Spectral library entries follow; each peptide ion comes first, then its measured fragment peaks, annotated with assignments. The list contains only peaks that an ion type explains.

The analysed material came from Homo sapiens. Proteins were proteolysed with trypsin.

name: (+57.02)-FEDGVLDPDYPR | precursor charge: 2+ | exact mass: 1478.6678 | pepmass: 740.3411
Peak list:
175.120 (44) [y1]
177.103 (602) [a1]
255.148 (18) [y2-NH3]
261.124 (37) [YP internal]
272.172 (41) [y2]
306.147 (284) [a2]
334.142 (145) [b2]
435.236 (213) [y3]
449.170 (144) [b3]
506.190 (152) [b4]
532.245 (16) [y4-H2O]
577.263 (91) [a5]
605.257 (71) [b5]
630.299 (18) [y5-NH3]
647.318 (999) [y5]
762.349 (102) [y6]
875.432 (327) [y7]
974.508 (31) [y8]
1031.530 (205) [y9]
1146.546 (301) [y10]
1275.602 (111) [y11]
$$$$
Est. probability: 0.90

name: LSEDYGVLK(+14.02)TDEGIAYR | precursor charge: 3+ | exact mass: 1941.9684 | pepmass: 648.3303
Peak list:
159.078 (42) [EG-CO internal]
173.129 (108) [a2]
175.120 (73) [y1]
183.114 (29) [b2-H2O]
187.072 (40) [EG internal]
201.124 (76) [b2]
235.108 (27) [AY internal]
312.157 (30) [b3-H2O]
332.112 (50) [SED internal]
445.199 (29) [b4]
533.779 (33) [y9++]
579.326 (28) [y5]
708.372 (58) [y6]
823.399 (29) [y7]
924.452 (95) [y8]
1066.562 (28) [y9]
1179.643 (122) [y10]
1278.696 (62) [y11]
1335.735 (356) [y12]
1498.794 (495) [y13]
1613.826 (344) [y14]
1724.856 (112) [y15-H2O]
1742.864 (476) [y15]
1811.890 (82) [y16-H2O]
1829.899 (999) [y16]
$$$$
Est. probability: 0.90